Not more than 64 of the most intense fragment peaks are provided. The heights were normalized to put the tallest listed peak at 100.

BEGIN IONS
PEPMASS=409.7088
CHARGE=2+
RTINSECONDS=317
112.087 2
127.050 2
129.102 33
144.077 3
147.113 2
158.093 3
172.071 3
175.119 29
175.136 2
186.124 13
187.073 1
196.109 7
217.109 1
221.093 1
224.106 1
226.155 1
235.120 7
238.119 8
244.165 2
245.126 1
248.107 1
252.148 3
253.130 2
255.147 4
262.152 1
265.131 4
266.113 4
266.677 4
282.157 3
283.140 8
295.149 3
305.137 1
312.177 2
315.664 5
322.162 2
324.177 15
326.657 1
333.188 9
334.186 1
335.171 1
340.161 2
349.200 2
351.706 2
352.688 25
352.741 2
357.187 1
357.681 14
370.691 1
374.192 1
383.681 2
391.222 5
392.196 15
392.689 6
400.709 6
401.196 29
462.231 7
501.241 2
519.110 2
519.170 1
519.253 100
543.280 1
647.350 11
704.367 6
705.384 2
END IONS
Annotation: y1 +R = 175.119, y2 +S = 262.152, y3 +A = 333.188, y4 +E = 462.231, y5 +G = 519.253, y6 +K = 647.350, y6^2 = 324.177, y7 +G = 704.367, y7^2 = 352.688, b2 +NG = 172.071, b4 +KG = 357.187, y1-NH3 = 158.093, y2-NH3 = 245.126, y5-H2O = 501.241, y6-NH3^2 = 315.664, b3-H2O = 282.157, b3-NH3 = 283.140, b4-NH3 = 340.161, a2 = 144.077, precursor-NH3^2 = 401.196, int. GK = 186.124, int. GE = 187.073, immonium R-NH3 = 112.087
Proposed peptides:
1. NGKGEASR (prob. 99%)
PTMs: none
Calculated monoisotopic mass: 817.4042 Da
Precursor mass error: -1.4 ppm
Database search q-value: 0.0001
Observed mass: 817.403 Da

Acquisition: Sampled organism(s): Akkermansia muciniphila ATCC BAA-835. Experimental condition: strain: MucT (ATCC BAA-835); material: cells; medium: basal medium; treatment: vehicle control; time: 21 h. The protease here was trypsin. Which instrument and fragmentation? Orbitrap Exploris 480 and HCD.